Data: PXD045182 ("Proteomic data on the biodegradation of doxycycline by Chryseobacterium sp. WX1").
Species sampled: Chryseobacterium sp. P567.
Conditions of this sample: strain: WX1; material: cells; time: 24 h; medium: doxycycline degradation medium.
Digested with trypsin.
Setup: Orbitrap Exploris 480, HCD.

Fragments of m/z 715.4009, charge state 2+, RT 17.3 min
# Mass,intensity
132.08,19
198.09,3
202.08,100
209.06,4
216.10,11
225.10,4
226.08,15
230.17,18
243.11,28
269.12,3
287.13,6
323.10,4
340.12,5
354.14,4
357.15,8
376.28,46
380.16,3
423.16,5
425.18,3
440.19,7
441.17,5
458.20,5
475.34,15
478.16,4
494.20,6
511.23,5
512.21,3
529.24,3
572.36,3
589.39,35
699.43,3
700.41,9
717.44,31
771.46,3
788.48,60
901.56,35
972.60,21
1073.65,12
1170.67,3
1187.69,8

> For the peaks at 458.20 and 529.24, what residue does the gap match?
They sit 71.04 apart, and that matches alanine (A) (residue mass 71.04).

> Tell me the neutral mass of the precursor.
1428.787 Da, calculated as (m/z − 1.00728) × 2.

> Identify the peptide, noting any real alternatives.
- NQNTALAQNVK[TMT6plex] | 0.99

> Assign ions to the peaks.
788.48 = y5, 376.28 = y1, 589.39 = y3, 901.56 = y6, 717.44 = y4, 243.11 = b2, 972.60 = y7, 230.17 = tag ion, 475.34 = y2, 226.08 = b2-NH3, 1073.65 = y8, 216.10 = int(NT), 700.41 = y4-NH3, 1187.69 = y9, 357.15 = b3, 440.19 = b4-H2O, 287.13 = int(NTA), 441.17 = b4-NH3, 340.12 = b3-NH3, 511.23 = b5-H2O, 458.20 = b4, 225.10 = b2-H2O, 572.36 = y3-NH3, 198.09 = int(NT-H2O), 1170.67 = y9-NH3, 771.46 = y5-NH3, 269.12 = int(NTA-H2O), 512.21 = b5-NH3, 529.24 = b5, 699.43 = y4-H2O